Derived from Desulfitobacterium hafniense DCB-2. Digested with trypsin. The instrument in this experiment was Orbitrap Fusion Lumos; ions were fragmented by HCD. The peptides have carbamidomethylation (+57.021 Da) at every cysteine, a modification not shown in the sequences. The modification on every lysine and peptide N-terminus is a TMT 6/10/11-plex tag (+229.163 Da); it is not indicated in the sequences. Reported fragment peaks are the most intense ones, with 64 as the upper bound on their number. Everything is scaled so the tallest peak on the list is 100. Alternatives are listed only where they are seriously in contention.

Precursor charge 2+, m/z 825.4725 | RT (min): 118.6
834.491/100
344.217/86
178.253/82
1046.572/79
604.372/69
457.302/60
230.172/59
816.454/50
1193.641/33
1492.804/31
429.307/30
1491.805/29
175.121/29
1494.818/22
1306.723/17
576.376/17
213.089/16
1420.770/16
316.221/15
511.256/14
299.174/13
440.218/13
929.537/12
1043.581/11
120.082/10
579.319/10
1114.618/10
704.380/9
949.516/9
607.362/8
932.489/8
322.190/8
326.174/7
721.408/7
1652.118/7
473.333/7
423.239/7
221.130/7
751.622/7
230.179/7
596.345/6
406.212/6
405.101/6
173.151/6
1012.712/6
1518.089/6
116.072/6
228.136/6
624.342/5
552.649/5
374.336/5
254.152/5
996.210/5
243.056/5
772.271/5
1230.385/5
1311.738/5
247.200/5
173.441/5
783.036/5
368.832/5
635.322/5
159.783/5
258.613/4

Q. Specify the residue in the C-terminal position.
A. The residue is arginine (R).

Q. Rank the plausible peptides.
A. NLFPDLNALTFR (secure, 99%)

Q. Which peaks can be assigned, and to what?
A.
imm F	120.08
y(1)	175.12
int PD	213.09
int LN	228.14
tag ion	230.17
int LNA	299.17
a(1)	316.22
y(2)	322.19
int PDL	326.17
b(1)	344.22
y(3)-NH3	406.21
y(3)	423.24
a(2)	429.31
int PDLN	440.22
b(2)	457.30
int PDLNA	511.26
a(3)	576.38
b(3)	604.37
y(5)	607.36
int PDLNAL	624.34
y(6)-NH3	704.38
y(6)	721.41
b(5)	816.45
y(7)	834.49
b(6)	929.54
y(8)-NH3	932.49
y(8)	949.52
b(7)	1043.58
y(9)	1046.57
b(8)	1114.62
y(10)	1193.64
y(11)	1306.72
b(10)-NH3	1311.74

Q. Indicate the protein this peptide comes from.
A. RNA methyltransferase, TrmA family (Dhaf_1583, B8FPA8), residues 196 to 207.

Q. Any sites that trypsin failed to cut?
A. Missed sites: 0.

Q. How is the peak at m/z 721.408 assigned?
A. m/z 721.408 represents y(6), namely the last 6 residues (NALTFR), charge 1+.